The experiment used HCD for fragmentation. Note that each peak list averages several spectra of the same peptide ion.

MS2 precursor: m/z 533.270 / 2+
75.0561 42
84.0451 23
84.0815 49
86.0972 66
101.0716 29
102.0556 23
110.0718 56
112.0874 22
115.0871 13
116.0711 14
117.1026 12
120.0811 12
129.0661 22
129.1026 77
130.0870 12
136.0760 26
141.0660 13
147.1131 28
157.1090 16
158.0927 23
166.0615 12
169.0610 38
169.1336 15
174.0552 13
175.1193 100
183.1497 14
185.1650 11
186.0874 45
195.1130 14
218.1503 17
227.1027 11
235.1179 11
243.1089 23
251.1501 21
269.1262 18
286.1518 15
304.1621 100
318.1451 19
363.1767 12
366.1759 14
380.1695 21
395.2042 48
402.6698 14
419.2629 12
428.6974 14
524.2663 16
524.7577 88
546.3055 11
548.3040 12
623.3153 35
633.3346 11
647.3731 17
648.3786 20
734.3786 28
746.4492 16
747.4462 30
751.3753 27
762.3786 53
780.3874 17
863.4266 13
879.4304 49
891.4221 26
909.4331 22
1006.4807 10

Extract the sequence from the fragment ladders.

Converting the precursor at m/z 533.270 (2+) to neutral mass gives 1064.525 Da.

y ladder as read from the C-terminus, with water plus a proton (19.018) as the base:
y1 175.1193: +156.1015 = R
y2 304.1621: +129.0428 = E
y? 780.3874: +476.2253 = a gap that this step does not resolve
y? 909.4331: +129.0457 = E
What is left from the last y ion to MH+: 156.10 = R

With a proton (1.007) as the starting point, the b ladder from the N-terminus reads:
b2 286.1518: +285.1445 = a gap that fits E + R, or V + W (order open)
b4 546.3055: +260.1537 = a gap that fits F + L/I (order open)
b5 633.3346: +87.0291 = S
b6 762.3786: +129.0440 = E
b7 891.4221: +129.0435 = E
Last b ion to whole peptide (MH+, less water): 156.10 = R

Sequence with mass gaps: RE[260.1537 Da]SEER.

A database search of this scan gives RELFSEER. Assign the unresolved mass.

LF weighs 260.152, for the gap of 260.1537.
The peptide's calculated mass is 1064.525 Da.

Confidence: 0.99
Marked peaks:
175.12 → y1
304.16 → y2
780.39 → y6
909.43 → y7
286.15 → b2
546.31 → b4
633.33 → b5
762.38 → b6
891.42 → b7
157.11 → y1-H2O
158.09 → y1-NH3
269.13 → b2-NH3
734.38 → a6
863.43 → a7
524.27 → parent-H2O^2+
524.76 → parent-NH3^2+
84.05 → imm E-H2O
86.10 → imm L/I
102.06 → imm E
112.09 → imm R-NH3
120.08 → imm F